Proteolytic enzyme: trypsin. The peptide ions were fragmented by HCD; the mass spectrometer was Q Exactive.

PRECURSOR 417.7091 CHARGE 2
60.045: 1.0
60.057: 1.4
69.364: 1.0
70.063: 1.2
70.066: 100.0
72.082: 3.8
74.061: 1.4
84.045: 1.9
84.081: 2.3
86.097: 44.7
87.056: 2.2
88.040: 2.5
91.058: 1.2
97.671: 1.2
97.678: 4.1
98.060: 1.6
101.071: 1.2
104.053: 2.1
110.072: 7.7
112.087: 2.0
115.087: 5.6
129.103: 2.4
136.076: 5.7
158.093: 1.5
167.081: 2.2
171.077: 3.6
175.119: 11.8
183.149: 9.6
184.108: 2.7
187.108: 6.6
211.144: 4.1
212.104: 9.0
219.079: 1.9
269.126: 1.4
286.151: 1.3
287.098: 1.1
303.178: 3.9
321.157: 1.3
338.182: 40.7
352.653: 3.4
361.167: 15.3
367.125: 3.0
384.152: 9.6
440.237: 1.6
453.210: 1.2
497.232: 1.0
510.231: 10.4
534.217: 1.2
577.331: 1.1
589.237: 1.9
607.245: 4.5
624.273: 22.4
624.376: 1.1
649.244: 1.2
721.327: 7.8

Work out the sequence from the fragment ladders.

Converting the precursor at m/z 417.7091 (2+) to neutral mass gives 833.404 Da.

The y-ion series, read from the C-terminus, with a start of 19.018 (water plus a proton):
y1 175.119: +156.101 = R
y2 338.182: +163.063 = Y
y3 453.210: +115.028 = D
y4 510.231: +57.021 = G
y5 624.273: +114.042 = N
y6 721.327: +97.054 = P
Difference between MH+ and the last y ion: 113.08 = L/I

Series: b; read from: N-terminus; start: a proton (1.007):
b2 211.144: +210.137 = a gap consistent with L/I + P
b(n) 497.232: +286.088 = a gap that this step does not resolve
What remains between the final b ion and the whole peptide (MH+, less water)? 319.17 = a gap consistent with R + Y

Matched to LPNGDYR, 833.403 Da calc. The ladders do not distinguish L from I.

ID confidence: 0.99
Explained peaks: 70.066 -> P immonium, 86.097 -> L/I immonium, 338.182 -> y2, 624.273 -> y5, 361.167 -> y6(2+), 175.119 -> y1, 510.231 -> y4, 183.149 -> a2, 384.152 -> internal PNGD, 212.104 -> internal PN, 721.327 -> y6, 136.076 -> Y immonium, 607.245 -> y5-NH3, 211.144 -> b2, 352.653 -> y6-NH3(2+), 184.108 -> internal PN-CO, 88.040 -> D immonium, 87.056 -> N immonium, 112.087 -> R-NH3 immonium, 158.093 -> y1-NH3, 269.126 -> internal PNG, 321.157 -> y2-NH3, 453.210 -> y3, 287.098 -> internal NGD, 497.232 -> b5